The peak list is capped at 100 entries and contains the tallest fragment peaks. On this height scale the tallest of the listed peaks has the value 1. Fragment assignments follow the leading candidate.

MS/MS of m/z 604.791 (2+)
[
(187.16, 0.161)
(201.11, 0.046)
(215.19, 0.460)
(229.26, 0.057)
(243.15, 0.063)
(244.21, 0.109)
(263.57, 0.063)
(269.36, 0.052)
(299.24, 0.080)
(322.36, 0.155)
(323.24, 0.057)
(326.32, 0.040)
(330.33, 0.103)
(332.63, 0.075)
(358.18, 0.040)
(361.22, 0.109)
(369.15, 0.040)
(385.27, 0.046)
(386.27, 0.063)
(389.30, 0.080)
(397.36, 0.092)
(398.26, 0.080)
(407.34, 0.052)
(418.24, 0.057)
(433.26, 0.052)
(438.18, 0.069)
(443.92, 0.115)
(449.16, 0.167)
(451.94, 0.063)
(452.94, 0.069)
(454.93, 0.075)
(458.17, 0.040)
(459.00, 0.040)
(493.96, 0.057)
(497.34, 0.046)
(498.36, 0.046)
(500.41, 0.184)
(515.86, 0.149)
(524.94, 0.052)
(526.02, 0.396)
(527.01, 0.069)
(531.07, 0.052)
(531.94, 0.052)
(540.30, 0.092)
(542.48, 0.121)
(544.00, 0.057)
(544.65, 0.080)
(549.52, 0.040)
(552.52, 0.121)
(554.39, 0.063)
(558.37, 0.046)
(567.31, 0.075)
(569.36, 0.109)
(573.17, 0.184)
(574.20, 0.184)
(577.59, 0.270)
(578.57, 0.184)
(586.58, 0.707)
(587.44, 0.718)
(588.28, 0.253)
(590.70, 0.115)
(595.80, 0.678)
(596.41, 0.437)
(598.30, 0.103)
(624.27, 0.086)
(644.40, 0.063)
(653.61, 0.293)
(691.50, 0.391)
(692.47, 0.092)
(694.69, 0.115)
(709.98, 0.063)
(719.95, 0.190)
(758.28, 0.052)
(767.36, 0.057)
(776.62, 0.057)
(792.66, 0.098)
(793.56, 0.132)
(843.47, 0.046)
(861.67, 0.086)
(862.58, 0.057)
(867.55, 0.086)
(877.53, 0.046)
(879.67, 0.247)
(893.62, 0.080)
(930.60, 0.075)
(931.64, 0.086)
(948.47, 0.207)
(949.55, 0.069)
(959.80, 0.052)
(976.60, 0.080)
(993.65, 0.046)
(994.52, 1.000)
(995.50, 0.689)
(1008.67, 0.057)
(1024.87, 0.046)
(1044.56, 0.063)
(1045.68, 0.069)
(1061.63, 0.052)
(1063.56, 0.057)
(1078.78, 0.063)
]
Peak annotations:
y4 433.26
y7 691.50
y10 994.52
b2 215.19
b3 330.33
b9 877.53
b10 948.47
y2-NH3 244.21
b7-H2O 644.40
b11-H2O 1044.56
a2 187.16
a4 389.30
parent-H2O(2+) 595.80
y7+i 692.47
b10+i 949.55
y10+i 995.50
Leading candidate: TIDSTSGNTANK
Assignment confidence: 99%
PTMs: none | Calculated mass: 1207.5681 Da | Matched intensity: 31% | Backbone bonds with an ion: 6 of 11 | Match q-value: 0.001

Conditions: Organisms in this study: Bathymodiolus thermophilus and Bathymodiolus azoricus. Sample conditions: material: gill tissue. Digestion was done with trypsin. Low-resolution MS/MS; allow 0.5 m/z on fragment masses.